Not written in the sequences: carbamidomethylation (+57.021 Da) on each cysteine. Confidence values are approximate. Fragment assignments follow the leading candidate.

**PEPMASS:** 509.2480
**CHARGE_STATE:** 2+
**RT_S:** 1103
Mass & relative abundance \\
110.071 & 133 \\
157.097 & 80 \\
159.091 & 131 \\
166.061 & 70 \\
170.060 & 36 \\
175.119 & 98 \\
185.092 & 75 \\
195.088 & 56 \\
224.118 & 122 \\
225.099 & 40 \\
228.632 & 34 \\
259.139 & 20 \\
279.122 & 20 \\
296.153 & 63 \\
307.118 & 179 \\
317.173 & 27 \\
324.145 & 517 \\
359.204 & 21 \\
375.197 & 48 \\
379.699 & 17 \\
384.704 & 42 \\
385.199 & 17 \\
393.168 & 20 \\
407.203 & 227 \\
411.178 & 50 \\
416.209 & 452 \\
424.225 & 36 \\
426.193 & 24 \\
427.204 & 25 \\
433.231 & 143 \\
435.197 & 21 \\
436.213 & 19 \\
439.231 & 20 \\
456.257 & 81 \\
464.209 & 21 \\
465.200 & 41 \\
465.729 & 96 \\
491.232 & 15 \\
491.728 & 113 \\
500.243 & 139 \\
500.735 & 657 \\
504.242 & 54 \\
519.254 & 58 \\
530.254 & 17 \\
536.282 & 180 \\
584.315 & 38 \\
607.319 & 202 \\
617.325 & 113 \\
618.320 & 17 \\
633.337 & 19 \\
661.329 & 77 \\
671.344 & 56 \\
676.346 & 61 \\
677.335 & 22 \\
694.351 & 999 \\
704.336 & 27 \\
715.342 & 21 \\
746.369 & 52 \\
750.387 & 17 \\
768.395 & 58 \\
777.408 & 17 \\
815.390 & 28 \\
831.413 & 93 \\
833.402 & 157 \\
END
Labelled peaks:
* 175.119 = y1
* 439.231 = y3
* 536.282 = y4
* 607.319 = y5
* 694.351 = y6
* 831.413 = y7
* 416.209 = y7++
* 324.145 = b2
* 411.178 = b3
* 259.139 = y2-NH3
* 519.254 = y4-NH3
* 676.346 = y6-H2O
* 407.203 = y7-H2O++
* 393.168 = b3-H2O
* 296.153 = a2
* 500.243 = precursor-H2O++
* 500.735 = precursor-NH3++
* 225.099 = internal-HS
* 110.071 = H immonium
* 159.091 = W immonium
Call: WHSAPYTR
How sure: 0.99
Mods: none; Elemental formula: C47H64N14O12; Calculated mass: 1016.4828 Da; Intensity explained: 65%; Observed mass: 1016.481 Da; Order taken from the database: Y6-T7
Probable co-eluting peptide: SPSELEAER, 2+, precursor 509.25. Ions: b2 185.092, y3 375.197, y4 504.242, y5 617.325, y6 746.369, y7 833.402

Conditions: The sample: run type: standard. The spectra were recorded with HCD fragmentation. The peptides are synthetic standards.